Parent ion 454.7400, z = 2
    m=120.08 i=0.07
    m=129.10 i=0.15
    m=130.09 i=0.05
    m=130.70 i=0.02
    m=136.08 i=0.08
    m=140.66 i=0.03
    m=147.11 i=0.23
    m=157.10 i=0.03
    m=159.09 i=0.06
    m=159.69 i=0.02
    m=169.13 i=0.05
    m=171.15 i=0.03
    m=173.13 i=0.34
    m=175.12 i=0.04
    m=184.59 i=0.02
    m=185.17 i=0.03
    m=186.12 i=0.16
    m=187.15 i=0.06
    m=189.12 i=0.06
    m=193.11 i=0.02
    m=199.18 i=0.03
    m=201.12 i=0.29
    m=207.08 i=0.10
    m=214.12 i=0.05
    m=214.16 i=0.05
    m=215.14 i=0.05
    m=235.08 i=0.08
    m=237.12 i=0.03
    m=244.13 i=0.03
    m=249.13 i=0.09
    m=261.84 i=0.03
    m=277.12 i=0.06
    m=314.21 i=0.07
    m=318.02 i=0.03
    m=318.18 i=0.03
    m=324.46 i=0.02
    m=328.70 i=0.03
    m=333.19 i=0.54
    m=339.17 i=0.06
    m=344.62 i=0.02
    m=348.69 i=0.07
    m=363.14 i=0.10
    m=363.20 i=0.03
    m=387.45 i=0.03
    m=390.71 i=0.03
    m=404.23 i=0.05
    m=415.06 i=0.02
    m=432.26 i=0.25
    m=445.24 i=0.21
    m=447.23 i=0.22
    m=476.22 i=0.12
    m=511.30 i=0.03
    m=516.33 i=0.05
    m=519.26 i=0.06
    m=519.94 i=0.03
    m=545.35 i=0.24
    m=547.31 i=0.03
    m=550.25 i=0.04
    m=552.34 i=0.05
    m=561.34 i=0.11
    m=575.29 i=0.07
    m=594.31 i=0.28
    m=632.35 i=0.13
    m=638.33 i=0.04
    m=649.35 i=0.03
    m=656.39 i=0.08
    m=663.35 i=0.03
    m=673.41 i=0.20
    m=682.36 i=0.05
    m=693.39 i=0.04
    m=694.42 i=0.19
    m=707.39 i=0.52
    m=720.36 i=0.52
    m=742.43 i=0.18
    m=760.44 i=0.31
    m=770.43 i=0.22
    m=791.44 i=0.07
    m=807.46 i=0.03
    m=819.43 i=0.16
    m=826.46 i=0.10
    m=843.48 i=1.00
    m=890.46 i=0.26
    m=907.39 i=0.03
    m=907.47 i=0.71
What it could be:
1. M[Oxidation]SQLVWK as its M+1 isotope (prob. 99%)
PTMs: oxidation on M1
Elemental formula: C41H66N10O11S
Matched intensity: 30%
Bonds covered: 6 of 6
Peak identities: y1 at 147.11, y2 at 333.19, y3 at 432.26, y4 at 545.35, y5 at 673.41, y6 at 760.44, b2 at 235.08, b3 at 363.14, b4 at 476.22, b5 at 575.29, y1-18 at 129.10, y1-17 at 130.09, y5-17 at 656.39, y5-17^2+ at 328.70, y6-18 at 742.43, b5-64 at 511.30, a2 at 207.08, precursor-18^2+ at 445.24, immonium W at 159.09

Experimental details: The sample comes from Diplonema papillatum. The digestion used trypsin. Instrument used: LTQ Orbitrap Elite. Multiply charged fragments may be listed at their singly charged m/z, since the data were charge-deconvoluted.